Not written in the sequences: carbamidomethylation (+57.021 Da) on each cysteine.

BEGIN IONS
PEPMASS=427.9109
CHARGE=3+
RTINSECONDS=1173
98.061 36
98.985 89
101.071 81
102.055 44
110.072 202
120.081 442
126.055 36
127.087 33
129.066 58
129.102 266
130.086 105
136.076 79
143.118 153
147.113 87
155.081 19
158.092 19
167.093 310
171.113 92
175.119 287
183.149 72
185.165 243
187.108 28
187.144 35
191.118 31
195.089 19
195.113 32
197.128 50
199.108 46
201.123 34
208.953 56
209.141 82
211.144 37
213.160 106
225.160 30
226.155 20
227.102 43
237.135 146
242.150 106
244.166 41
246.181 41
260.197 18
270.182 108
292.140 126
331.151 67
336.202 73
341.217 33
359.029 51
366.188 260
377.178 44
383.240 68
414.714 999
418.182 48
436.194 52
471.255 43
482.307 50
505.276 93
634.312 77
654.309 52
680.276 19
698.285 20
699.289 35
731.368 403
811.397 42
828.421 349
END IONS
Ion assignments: y1 at 175.12, y3 at 377.18, y4 at 505.28, y5 at 634.31, y6 at 731.37, y6 2+ at 366.19, y7 at 828.42, y7 2+ at 414.71, y8 2+ at 471.26, b2 at 129.07, b3 at 242.15, b4 at 341.22, y1-NH3 at 158.09, y7-NH3 at 811.40, a2 at 101.07, int. GL-CO at 143.12, int. GL at 171.11, int. IP-CO at 183.15, int. LV-CO at 185.17, int. PP at 195.11, int. PE-CO at 199.11, int. IP at 211.14, int. LV at 213.16, int. PE at 227.10, int. GLV at 270.18, int. PPEKSD at 654.31, Imm-E at 102.06
Match: AGLVIPPEKSDR [very high]
Modifications: none; Molecular formula: C56H96N16O18; Bonds covered: 9 of 11; Protein's organism: Homo sapiens

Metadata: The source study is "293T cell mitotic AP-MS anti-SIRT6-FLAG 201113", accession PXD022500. Sample: Homo sapiens. Sample conditions: strain: HEK293T; material: cells; treatment: paclitaxel (mitotic arrest); time: mitosis; medium: DMEM with 10% fetal bovine serum; extract: anti-FLAG immunoprecipitation, in-gel digest. The protease used was trypsin. Instrument = Q Exactive HF; fragmentation = HCD.